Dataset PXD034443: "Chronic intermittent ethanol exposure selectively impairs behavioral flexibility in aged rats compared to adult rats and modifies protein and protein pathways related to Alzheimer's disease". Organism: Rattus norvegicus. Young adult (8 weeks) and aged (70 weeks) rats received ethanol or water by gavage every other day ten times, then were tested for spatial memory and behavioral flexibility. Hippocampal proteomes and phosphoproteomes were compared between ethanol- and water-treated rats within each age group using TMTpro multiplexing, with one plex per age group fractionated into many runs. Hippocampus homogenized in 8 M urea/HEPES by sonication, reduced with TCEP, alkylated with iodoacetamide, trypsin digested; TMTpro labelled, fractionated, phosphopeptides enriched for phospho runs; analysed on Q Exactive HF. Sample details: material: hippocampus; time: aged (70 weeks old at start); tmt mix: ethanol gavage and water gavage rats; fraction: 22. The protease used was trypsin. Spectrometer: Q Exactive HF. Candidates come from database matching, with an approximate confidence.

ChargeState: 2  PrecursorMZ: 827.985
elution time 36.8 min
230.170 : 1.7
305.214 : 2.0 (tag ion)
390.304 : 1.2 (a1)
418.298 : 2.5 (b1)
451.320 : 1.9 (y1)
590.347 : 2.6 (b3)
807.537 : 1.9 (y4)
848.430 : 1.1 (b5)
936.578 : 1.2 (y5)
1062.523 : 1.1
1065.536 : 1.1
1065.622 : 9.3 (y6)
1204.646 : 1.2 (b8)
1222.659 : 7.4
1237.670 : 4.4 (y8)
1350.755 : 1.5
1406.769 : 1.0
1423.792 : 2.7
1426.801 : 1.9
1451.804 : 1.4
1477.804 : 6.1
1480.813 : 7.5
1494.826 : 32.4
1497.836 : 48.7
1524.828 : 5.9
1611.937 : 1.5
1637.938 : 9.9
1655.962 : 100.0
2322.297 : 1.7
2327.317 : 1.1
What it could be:
1. [+304.2071]-LGDEETVRK[+304.2071] [0.90]
Modified residues: a TMTpro tag on the N-terminus and a TMTpro tag on K9
Theoretical neutral mass: 1653.9547 Da
Matched intensity: 11%
Backbone bonds with an ion: 5 of 8
Residues whose order the peaks leave open: G2-D3, T6-R8